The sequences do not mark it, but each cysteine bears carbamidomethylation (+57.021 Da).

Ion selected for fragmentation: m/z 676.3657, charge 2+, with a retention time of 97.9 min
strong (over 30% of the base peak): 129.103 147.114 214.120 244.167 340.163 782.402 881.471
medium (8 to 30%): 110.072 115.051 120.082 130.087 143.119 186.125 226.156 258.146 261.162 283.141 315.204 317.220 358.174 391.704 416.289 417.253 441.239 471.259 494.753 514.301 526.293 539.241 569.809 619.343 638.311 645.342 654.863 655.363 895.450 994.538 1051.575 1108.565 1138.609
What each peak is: y2 244.167, b4-H2O 340.163, b2 214.120, y7 782.402, y8 881.471, y1 147.114, y1-H2O 129.103, b4 358.174, y11^2+ 569.809, y11 1138.609, y6 645.342, y2-H2O 226.156, Imm-H 110.072, b1 115.051, b5 471.259, a2 186.125, y10 1051.575, SGI internal 258.146, y1-NH3 130.087, y7^2+ 391.704, y12^2+ 619.343, y10^2+ 526.293, y3 315.204, b11 1108.565, y5 514.301, y8^2+ 441.239, b3-H2O 283.141
What it could be:
1. [+43.0058]-AVSGIVHMQAAPK (prob. 99%)
Modifications: carbamylation on the N-terminus
Chemical formula: C58H98N18O17S
Precursor error: +6.7 ppm
Share of listed intensity explained: 76%
From protein: 11-beta-hydroxysteroid dehydrogenase 1 (HSD11B1, P28845)
Position in protein: 226-238
Organism: Homo sapiens

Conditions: organism=Homo sapiens. Experimental condition: method: Q Exactive, LC-MS/MS. Digestion of the proteins employed trypsin. Fragmentation technique: HCD.